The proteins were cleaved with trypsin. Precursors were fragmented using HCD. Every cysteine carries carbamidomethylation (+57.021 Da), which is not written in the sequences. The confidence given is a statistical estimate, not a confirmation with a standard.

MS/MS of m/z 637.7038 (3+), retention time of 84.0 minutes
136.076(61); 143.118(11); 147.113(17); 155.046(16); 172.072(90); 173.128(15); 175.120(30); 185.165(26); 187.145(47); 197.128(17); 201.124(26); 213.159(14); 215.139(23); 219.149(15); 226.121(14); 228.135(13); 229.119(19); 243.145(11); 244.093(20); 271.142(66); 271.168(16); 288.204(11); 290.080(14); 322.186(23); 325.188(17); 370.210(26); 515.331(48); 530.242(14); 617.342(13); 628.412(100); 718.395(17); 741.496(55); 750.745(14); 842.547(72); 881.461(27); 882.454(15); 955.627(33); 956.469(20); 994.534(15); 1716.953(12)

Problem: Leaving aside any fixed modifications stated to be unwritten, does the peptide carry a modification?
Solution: Modifications to report: none.

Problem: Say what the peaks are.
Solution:
y5	628.412
b2	172.072
y7	842.547
b3	271.142
y6	741.496
y4	515.331
internal LT-CO	187.145
y8	955.627
y1	175.120
b4	370.210
internal VL-CO	185.165
internal LT	215.139
b9	956.469
internal DQ	244.093
internal LT-H2O	197.128
b2-NH3	155.046
internal VL	213.159
internal LN	228.135
a3	243.145
y2	288.204

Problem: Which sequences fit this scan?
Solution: GNVVLTDQELTILNILR (prob. 0.99)

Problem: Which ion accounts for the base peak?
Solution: m/z 628.412 = y5; the last 5 residues (LNILR), charge 1+.

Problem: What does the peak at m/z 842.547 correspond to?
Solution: Peak m/z 842.547 -> y7: the last 7 residues (TILNILR), charge 1+.

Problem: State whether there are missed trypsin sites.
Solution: Zero.

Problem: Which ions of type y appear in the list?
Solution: y1, y2, y4, y5, y6, y7 and y8.